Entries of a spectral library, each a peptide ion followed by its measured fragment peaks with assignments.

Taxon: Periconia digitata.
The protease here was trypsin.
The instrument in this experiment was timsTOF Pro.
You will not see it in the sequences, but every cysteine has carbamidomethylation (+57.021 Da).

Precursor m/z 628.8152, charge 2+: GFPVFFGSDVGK
mz 385.24 intensity 0.02
mz 418.23 intensity 0.02 [y4]
mz 459.25 intensity 0.03
mz 492.26 intensity 0.02
mz 505.25 intensity 0.05 [y5]
mz 513.80 intensity 0.02
mz 518.20 intensity 0.05
mz 520.29 intensity 0.04
mz 535.80 intensity 0.03
mz 548.28 intensity 0.03 [b5]
mz 553.30 intensity 0.02
mz 554.22 intensity 0.02
mz 562.28 intensity 0.20 [y6]
mz 571.30 intensity 0.02
mz 575.32 intensity 0.07
mz 580.82 intensity 0.03
mz 607.40 intensity 0.02
mz 614.80 intensity 0.03
mz 653.29 intensity 0.02
mz 687.37 intensity 0.03
mz 688.41 intensity 0.04
mz 709.35 intensity 0.32 [y7]
mz 741.42 intensity 0.02
mz 750.34 intensity 0.07
mz 759.36 intensity 0.02
mz 779.46 intensity 0.02
mz 801.49 intensity 0.03
mz 821.41 intensity 0.02
mz 856.41 intensity 0.75 [y8]
mz 856.60 intensity 0.02
mz 858.53 intensity 0.18
mz 864.40 intensity 0.02
mz 955.48 intensity 0.14 [y9]
mz 1049.50 intensity 0.10
mz 1052.55 intensity 1.00 [y10]
mz 1088.61 intensity 0.15
mz 1159.66 intensity 0.03
mz 1200.61 intensity 0.06
mz 1240.70 intensity 0.19
mz 1258.71 intensity 0.19
Certainty: secure, 99%

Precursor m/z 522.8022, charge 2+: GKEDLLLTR
mz 295.11 intensity 0.11
mz 315.16 intensity 0.11 [b3]
mz 370.28 intensity 0.17
mz 388.16 intensity 0.10
mz 417.23 intensity 0.20
mz 460.16 intensity 0.10
mz 502.34 intensity 0.10 [y4]
mz 512.25 intensity 0.18
mz 513.22 intensity 0.10
mz 514.78 intensity 0.31
mz 530.27 intensity 0.10
mz 543.27 intensity 0.11 [b5]
mz 549.27 intensity 0.10
mz 596.29 intensity 0.12
mz 615.41 intensity 0.29 [y5]
mz 640.35 intensity 0.13
mz 648.32 intensity 0.12
mz 653.27 intensity 0.12
mz 654.40 intensity 0.12
mz 658.30 intensity 0.12
mz 702.39 intensity 0.12
mz 727.39 intensity 0.11
mz 730.43 intensity 0.92 [y6]
mz 733.39 intensity 0.09
mz 738.34 intensity 0.10
mz 761.38 intensity 0.09
mz 769.45 intensity 0.34 [b7]
mz 778.35 intensity 0.12
mz 784.32 intensity 0.09
mz 785.41 intensity 0.12
mz 788.42 intensity 0.17
mz 796.36 intensity 0.09
mz 814.38 intensity 0.15
mz 833.43 intensity 0.11
mz 846.41 intensity 0.21
mz 859.48 intensity 1.00 [y7]
mz 869.49 intensity 0.12
mz 879.47 intensity 0.43
mz 944.45 intensity 0.14
mz 1045.60 intensity 0.80
Certainty: secure, 98%

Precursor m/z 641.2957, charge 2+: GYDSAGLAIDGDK
mz 319.16 intensity 0.04 [y3]
mz 336.12 intensity 0.06 [b3]
mz 362.13 intensity 0.04
mz 405.14 intensity 0.03 [b4-18]
mz 423.15 intensity 0.03 [b4]
mz 434.18 intensity 0.09 [y4]
mz 444.22 intensity 0.03
mz 448.18 intensity 0.06
mz 459.15 intensity 0.05
mz 466.19 intensity 0.05 [a5]
mz 476.17 intensity 0.09 [b5-18]
mz 494.19 intensity 0.07 [b5]
mz 505.21 intensity 0.03
mz 523.21 intensity 0.02
mz 547.27 intensity 0.11 [y5]
mz 548.27 intensity 0.03
mz 552.20 intensity 0.02
mz 562.24 intensity 0.03
mz 589.24 intensity 0.02
mz 613.28 intensity 0.03
mz 618.31 intensity 0.36 [y6]
mz 619.30 intensity 0.03
mz 623.29 intensity 0.05
mz 636.29 intensity 0.07 [a7]
mz 643.31 intensity 0.02
mz 646.28 intensity 0.02 [b7-18]
mz 664.29 intensity 0.08 [b7]
mz 707.33 intensity 0.02 [a8]
mz 731.39 intensity 0.17 [y7]
mz 735.32 intensity 0.05 [b8]
mz 788.41 intensity 1.00 [y8]
mz 859.45 intensity 0.41 [y9]
mz 928.47 intensity 0.03 [y10-18]
mz 946.48 intensity 0.54 [y10]
mz 1043.50 intensity 0.08 [y11-18]
mz 1061.51 intensity 0.53 [y11]
mz 1135.49 intensity 0.03 [b12]
mz 1206.56 intensity 0.02 [y12-18]
mz 1263.57 intensity 0.21
mz 1282.59 intensity 0.06
Certainty: secure, 99%

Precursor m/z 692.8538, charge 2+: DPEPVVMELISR
mz 227.10 intensity 0.01
mz 262.15 intensity 0.01 [y2]
mz 314.13 intensity 0.01 [a3]
mz 324.12 intensity 0.04 [b3-18]
mz 342.13 intensity 0.11 [b3]
mz 375.23 intensity 0.04 [y3]
mz 379.23 intensity 0.01
mz 407.23 intensity 0.01
mz 488.32 intensity 0.01 [y4]
mz 538.25 intensity 0.04 [b5]
mz 578.82 intensity 0.01
mz 587.82 intensity 0.03
mz 609.32 intensity 0.01 [a6]
mz 617.35 intensity 0.05 [y5]
mz 637.31 intensity 0.04 [b6]
mz 661.84 intensity 0.01
mz 665.83 intensity 0.01
mz 669.31 intensity 0.02
mz 748.40 intensity 0.17 [y6]
mz 768.35 intensity 0.01 [b7]
mz 847.47 intensity 0.19 [y7]
mz 946.55 intensity 0.01 [y8]
mz 947.53 intensity 0.04
mz 1043.58 intensity 1.00 [y9]
mz 1046.60 intensity 0.01
mz 1172.64 intensity 0.05 [y10]
mz 1251.66 intensity 0.02 [y11-18]
mz 1269.66 intensity 0.04 [y11]
mz 1296.56 intensity 0.02
mz 1297.63 intensity 0.01
mz 1348.70 intensity 0.02
mz 1366.65 intensity 0.07
mz 1384.70 intensity 0.70 [p]
mz 2090.81 intensity 0.01
Certainty: secure, 99%